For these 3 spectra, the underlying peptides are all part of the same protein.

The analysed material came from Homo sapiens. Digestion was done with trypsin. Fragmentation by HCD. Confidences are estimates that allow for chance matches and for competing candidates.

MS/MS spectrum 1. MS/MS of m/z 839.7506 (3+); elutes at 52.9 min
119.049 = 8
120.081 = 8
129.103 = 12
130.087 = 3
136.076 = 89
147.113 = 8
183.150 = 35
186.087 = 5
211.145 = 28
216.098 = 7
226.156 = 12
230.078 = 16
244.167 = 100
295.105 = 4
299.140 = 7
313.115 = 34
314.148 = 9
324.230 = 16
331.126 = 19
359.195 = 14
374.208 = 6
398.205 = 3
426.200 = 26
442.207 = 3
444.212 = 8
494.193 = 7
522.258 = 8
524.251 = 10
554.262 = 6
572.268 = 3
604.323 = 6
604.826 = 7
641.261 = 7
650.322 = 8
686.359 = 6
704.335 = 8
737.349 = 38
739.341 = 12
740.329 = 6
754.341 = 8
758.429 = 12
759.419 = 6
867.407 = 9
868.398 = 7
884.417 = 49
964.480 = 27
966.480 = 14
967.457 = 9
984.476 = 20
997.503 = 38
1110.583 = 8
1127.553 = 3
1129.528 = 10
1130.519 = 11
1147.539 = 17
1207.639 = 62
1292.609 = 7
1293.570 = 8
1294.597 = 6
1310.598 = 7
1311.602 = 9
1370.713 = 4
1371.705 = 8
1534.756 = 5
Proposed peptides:
#1 DNTIQGQQVYYPIIFSQYDPK (secure, 99%)
Ion assignments: 147.11 -> y1; 244.17 -> y2; 359.20 -> y3; 522.26 -> y4; 650.32 -> y5; 737.35 -> y6; 884.42 -> y7; 997.50 -> y8; 1110.58 -> y9; 1207.64 -> y10; 604.32 -> y10 2+; 1370.71 -> y11; 230.08 -> b2; 331.13 -> b3; 444.21 -> b4; 572.27 -> b5; 984.48 -> b9; 1147.54 -> b10; 1310.60 -> b11; 129.10 -> y1-H2O; 130.09 -> y1-NH3; 226.16 -> y2-H2O; 964.48 -> y16-H2O 2+; 313.12 -> b3-H2O; 426.20 -> b4-H2O; 554.26 -> b5-H2O; 739.34 -> b7-H2O; 740.33 -> b7-NH3; 867.41 -> b8-H2O; 967.46 -> b9-NH3; 1129.53 -> b10-H2O; 1130.52 -> b10-NH3; 1293.57 -> b11-NH3; 183.15 -> int(PI-CO); 186.09 -> int(QG); 211.15 -> int(PI); 216.10 -> int(NT); 314.15 -> int(QGQ); 324.23 -> int(PII); 374.21 -> int(YPI); 442.21 -> int(QGQQ); 494.19 -> int(SQYD); 120.08 -> F immonium; 136.08 -> Y immonium; 604.83 -> y10 2+ isotope; 1311.60 -> b11 isotope

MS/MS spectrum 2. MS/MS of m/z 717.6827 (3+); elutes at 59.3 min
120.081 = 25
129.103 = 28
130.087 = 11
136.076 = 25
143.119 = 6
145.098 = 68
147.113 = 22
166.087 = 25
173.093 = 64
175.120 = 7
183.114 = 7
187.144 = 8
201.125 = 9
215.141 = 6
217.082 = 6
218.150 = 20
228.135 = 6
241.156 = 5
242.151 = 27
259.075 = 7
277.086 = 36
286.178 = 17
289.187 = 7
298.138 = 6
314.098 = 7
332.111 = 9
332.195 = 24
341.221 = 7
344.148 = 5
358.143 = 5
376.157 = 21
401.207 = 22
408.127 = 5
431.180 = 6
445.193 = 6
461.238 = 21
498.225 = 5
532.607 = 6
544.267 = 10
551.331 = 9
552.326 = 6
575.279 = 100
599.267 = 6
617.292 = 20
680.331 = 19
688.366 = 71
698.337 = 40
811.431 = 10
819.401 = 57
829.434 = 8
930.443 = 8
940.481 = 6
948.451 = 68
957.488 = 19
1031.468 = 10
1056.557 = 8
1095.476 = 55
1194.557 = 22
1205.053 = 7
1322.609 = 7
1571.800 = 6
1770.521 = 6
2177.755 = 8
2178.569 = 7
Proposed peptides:
#1 TALDDTVLQVM(+15.99)EMINENAK (secure, 99%)
Ion assignments: 147.11 -> y1; 218.15 -> y2; 332.20 -> y3; 461.24 -> y4; 575.28 -> y5; 688.37 -> y6; 819.40 -> y7; 948.45 -> y8; 1095.48 -> y9; 1194.56 -> y10; 1322.61 -> y11; 173.09 -> b2; 286.18 -> b3; 401.21 -> b4; 829.43 -> b8; 957.49 -> b9; 1056.56 -> b10; 129.10 -> y1-H2O; 130.09 -> y1-NH3; 201.13 -> y2-NH3; 930.44 -> y8-H2O; 498.23 -> b5-H2O; 599.27 -> b6-H2O; 698.34 -> b7-H2O; 811.43 -> b8-H2O; 145.10 -> a2; 217.08 -> int(DT); 228.14 -> int(QV); 242.15 -> int(LQ); 259.08 -> int(M(+15.99)E-H2O); 277.09 -> int(M(+15.99)E); 314.10 -> int(DDT-H2O); 332.11 -> int(DDT); 341.22 -> int(VLQ); 344.15 -> int(LDD); 358.14 -> int(VM(+15.99)E-H2O); 376.16 -> int(VM(+15.99)E); 408.13 -> int(M(+15.99)EM); 431.18 -> int(DDTV); 445.19 -> int(LDDT)

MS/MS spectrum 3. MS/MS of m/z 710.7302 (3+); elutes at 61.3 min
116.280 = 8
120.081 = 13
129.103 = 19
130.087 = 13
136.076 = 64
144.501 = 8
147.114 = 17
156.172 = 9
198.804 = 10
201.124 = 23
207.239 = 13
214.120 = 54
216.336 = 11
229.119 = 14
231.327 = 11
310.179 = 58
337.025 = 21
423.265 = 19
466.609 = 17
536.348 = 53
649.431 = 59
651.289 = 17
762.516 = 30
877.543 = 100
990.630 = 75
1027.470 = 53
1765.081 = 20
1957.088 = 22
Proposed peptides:
#1 VNPMHGVEYILDLLLLYK (secure, 99%)
Ion assignments: 147.11 -> y1; 310.18 -> y2; 423.27 -> y3; 536.35 -> y4; 649.43 -> y5; 762.52 -> y6; 877.54 -> y7; 990.63 -> y8; 214.12 -> b2; 1027.47 -> b9; 129.10 -> y1-H2O; 130.09 -> y1-NH3; 201.12 -> int(VE-CO); 229.12 -> int(VE); 136.08 -> Y immonium

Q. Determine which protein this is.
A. Chondroitin sulfate synthase 3 (CHSY3, Q70JA7).

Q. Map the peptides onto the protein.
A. TALDDTVLQVMEMINENAK (493-511), VNPMHGVEYILDLLLLYK (529-546), DNTIQGQQVYYPIIFSQYDPK (733-753).

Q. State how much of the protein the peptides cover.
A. The covered part amounts to 58 of 882 residues (7%).